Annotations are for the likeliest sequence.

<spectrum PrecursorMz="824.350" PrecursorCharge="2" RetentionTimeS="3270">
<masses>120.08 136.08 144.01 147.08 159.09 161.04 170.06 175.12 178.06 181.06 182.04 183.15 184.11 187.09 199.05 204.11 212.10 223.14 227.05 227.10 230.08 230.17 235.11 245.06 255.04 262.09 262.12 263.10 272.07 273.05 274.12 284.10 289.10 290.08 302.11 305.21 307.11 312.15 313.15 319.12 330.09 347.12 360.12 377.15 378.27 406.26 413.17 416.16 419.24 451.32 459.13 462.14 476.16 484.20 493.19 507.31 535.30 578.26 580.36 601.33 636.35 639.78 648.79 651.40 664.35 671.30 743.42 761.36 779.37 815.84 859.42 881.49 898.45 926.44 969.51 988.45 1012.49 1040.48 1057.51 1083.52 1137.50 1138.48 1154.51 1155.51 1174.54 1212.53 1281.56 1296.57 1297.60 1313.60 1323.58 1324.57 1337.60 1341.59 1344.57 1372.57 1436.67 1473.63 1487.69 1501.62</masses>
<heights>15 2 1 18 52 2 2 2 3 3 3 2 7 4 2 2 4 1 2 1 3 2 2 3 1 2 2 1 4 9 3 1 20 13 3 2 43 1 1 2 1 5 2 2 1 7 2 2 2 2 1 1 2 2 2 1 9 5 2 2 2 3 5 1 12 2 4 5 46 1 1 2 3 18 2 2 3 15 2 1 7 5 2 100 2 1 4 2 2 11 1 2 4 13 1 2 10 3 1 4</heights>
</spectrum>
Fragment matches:
ion	m/z
y1	147.08
y2	307.11
y3	493.19
b1	406.26
b2	535.30
b3	664.35
b4	779.37
b5	926.44
b6	1040.48
b7	1155.51
b8	1341.59
b9	1501.62
y2-H2O	289.10
y2-NH3	290.08
y3-NH3	476.16
b4-H2O	761.36
b7-H2O	1137.50
b7-NH3	1138.48
b8-H2O	1323.58
b8-NH3	1324.57
a1	378.27
a2	507.31
a3	636.35
a5	898.45
a6	1012.49
a8	1313.60
a9	1473.63
prec-NH3++	815.84
int(ND)	230.08
int(DF-CO)	235.11
int(FN)	262.12
int(DF)	263.10
int(DW-CO)	274.12
int(DW)	302.11
int(WC[Carbamidomethyl]-CO)	319.12
int(WC[Carbamidomethyl])	347.12
int(DFN)	377.15
int(NDW)	416.16
int(DWC[Carbamidomethyl])	462.14
imm(F)	120.08
imm(W)	159.09
intact tag	305.21
Best candidate: [TMTpro]-TEEDFNDWC[Carbamidomethyl]Q (confidence 99%)
Modifications: a TMTpro tag on the N-terminus and carbamidomethylation on C9
Calculated mass: 1646.6843 Da
Share of listed intensity explained: 76%
From protein: Cysteine protease ATG4B (Atg4b, Q8BGE6)
Species: Mus musculus

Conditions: The sample originates from Mus musculus. Sample conditions: extract: streptavidin-enriched biotinylated proteins; fraction: fraction 1. The enzyme used for digestion was trypsin. Fragmentation mode: HCD.